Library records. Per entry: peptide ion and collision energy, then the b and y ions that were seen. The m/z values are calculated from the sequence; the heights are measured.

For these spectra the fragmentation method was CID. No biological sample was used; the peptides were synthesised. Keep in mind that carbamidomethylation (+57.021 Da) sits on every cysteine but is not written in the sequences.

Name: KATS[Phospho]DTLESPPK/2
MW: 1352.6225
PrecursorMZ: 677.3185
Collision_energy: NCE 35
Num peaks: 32
200.139 3 b2
244.166 25 y2
301.187 3 b3
335.692 4 y6^2+
341.218 79 y3
342.634 9 b6^2+
386.216 2 y7^2+
399.176 2 b7^2+
428.250 100 y4
443.729 4 y8^2+
463.697 3 b8^2+
468.185 6 b4
507.213 30 b9^2+
527.229 6 y9^2+
555.739 17 b10^2+
557.293 17 y5
577.753 4 y10^2+
583.212 62 b5
604.266 13 b11^2+
613.271 32 y11^2+
670.377 10 y6
684.260 2 b6
771.425 32 y7
797.344 8 b7
886.452 22 y8
926.387 61 b8
1013.419 44 b9
1053.450 6 y9
1110.471 13 b10
1154.498 6 y10
1207.524 4 b11
1225.535 13 y11

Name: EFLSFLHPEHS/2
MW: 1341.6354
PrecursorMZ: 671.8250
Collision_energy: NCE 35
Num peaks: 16
243.109 1 y2
277.118 2 b2
372.151 1 y3
390.202 3 b3
437.727 1 b7^2+
469.204 6 y4
477.234 1 b4
533.769 4 y9^2+
606.263 100 y5
607.304 6 y10^2+
619.304 5 b10^2+
719.347 3 y6
866.416 3 y7
874.446 5 b7
953.448 5 y8
1066.532 3 y9

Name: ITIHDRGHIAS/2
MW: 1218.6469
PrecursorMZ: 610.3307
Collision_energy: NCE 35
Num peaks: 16
290.171 1 y3
446.723 10 y8^2+
465.749 45 b8^2+
484.251 2 y5
503.265 13 y9^2+
522.291 42 b9^2+
553.789 7 y10^2+
557.809 100 b10^2+
580.309 9 b5
640.353 8 y6
736.410 2 b6
755.379 7 y7
793.432 2 b7
892.438 7 y8
930.490 9 b8
1005.522 2 y9

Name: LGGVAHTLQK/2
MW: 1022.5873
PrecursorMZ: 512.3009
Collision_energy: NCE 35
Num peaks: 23
147.113 3 y1
171.113 6 b2
228.134 20 b3
275.171 6 y2
313.685 2 y5^2+
327.203 10 b4
349.203 7 y6^2+
388.255 10 y3
398.240 6 b5
398.737 8 y7^2+
427.248 66 y8^2+
439.248 2 b9^2+
455.759 100 y9^2+
489.303 32 y4
535.299 17 b6
626.362 50 y5
636.346 8 b7
697.399 95 y6
749.430 13 b8
796.468 4 y7
853.489 9 y8
877.489 33 b9
910.510 8 y9

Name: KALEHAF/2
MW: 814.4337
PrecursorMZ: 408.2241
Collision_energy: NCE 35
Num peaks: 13
166.086 37 y1
200.139 3 b2
237.123 47 y2
290.166 67 b5^2+
313.223 10 b3
325.685 100 b6^2+
374.182 13 y3
442.266 7 b4
503.225 7 y4
579.325 73 b5
616.309 30 y5
650.362 27 b6
687.346 77 y6

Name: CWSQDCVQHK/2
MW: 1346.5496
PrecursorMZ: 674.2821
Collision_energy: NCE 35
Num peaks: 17
284.172 12 y2
347.117 29 b2
412.230 9 y3
434.149 16 b3
457.711 1 y7^2+
501.227 11 y8^2+
511.299 7 y4
562.208 5 b4
594.267 10 y9^2+
601.229 14 b9^2+
786.356 33 y6
837.265 2 b6
914.415 17 y7
936.334 5 b7
1001.447 100 y8
1064.392 7 b8
1201.451 11 b9

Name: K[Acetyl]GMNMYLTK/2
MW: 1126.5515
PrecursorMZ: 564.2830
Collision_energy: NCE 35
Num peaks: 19
228.134 38 b2
248.160 55 y2
359.175 61 b3
361.245 54 y3
384.164 1 b6^2+
440.706 2 b7^2+
450.720 2 y7^2+
473.218 26 b4
479.230 1 y8^2+
491.230 5 b8^2+
524.308 80 y4
604.258 31 b5
655.348 46 y5
767.321 22 b6
769.391 89 y6
880.406 40 b7
900.432 100 y7
957.453 68 y8
981.453 22 b8

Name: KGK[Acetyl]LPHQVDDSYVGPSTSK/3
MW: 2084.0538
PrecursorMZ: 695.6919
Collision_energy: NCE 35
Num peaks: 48
211.616 2 y4^2+
234.145 4 y2
235.160 12 b4^2+
283.687 6 b5^2+
288.653 1 y6^2+
335.193 7 y3
338.187 18 y7^2+
352.216 18 b6^2+
356.229 7 b3
416.245 80 b7^2+
419.719 2 y8^2+
422.225 5 y4
463.235 3 y9^2+
465.780 35 b8^2+
469.313 28 b4
519.277 32 y5
523.293 49 b9^2+
566.366 11 b5
576.299 90 y6
578.262 15 y11^2+
580.807 62 b10^2+
624.323 35 b11^2+
627.796 7 y12^2+
675.367 97 y7
703.425 38 b6
705.854 14 b12^2+
755.388 75 b13^2+
760.355 11 y14^2+
783.899 36 b14^2+
808.881 16 y15^2+
831.484 8 b7
832.426 7 b15^2+
838.430 26 y8
865.423 12 y16^2+
875.942 6 b16^2+
925.463 34 y9
926.465 39 b17^2+
930.552 3 b8
950.476 9 y17^2+
969.981 14 b18^2+
978.987 100 y18^2+
1040.490 21 y10
1045.579 2 b9
1155.516 41 y11
1160.606 3 b10
1247.638 2 b11
1254.585 28 y12
1382.643 5 y13

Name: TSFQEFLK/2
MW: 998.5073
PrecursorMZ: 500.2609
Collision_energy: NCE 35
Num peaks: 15
147.113 4 y1
189.087 23 b2
260.197 12 y2
336.155 2 b3
406.221 53 y6^2+
407.265 15 y3
449.737 5 y7^2+
464.214 8 b4
536.308 19 y4
593.257 6 b5
664.366 35 y5
740.325 14 b6
811.435 100 y6
853.409 12 b7
898.467 7 y7

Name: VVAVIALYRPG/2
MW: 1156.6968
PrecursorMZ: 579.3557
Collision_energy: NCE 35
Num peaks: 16
173.092 11 y2
199.144 1 b2
270.181 1 b3
329.193 8 y3
369.250 3 b4
482.334 5 b5
492.257 12 y4
493.313 100 b9^2+
553.371 5 b6
605.341 5 y5
666.455 12 b7
676.378 6 y6
789.462 4 y7
829.518 9 b8
959.567 2 y9
985.619 68 b9

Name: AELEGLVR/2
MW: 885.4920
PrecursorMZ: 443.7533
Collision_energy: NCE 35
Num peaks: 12
175.119 9 y1
201.087 49 b2
274.187 11 y2
314.171 22 b3
343.713 26 y6^2+
387.271 5 y3
408.235 5 y7^2+
500.235 2 b5
573.336 41 y5
613.319 7 b6
686.420 100 y6
712.388 6 b7

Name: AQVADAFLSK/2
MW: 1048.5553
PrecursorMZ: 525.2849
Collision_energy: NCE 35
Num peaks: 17
200.103 42 b2
234.145 4 y2
299.171 24 b3
347.229 3 y3
370.208 5 b4
425.737 2 y8^2+
485.235 3 b5
489.766 4 y9^2+
494.297 5 y4
556.273 2 b6
565.334 5 y5
680.361 14 y6
703.341 3 b7
751.398 72 y7
816.425 4 b8
850.467 100 y8
903.457 2 b9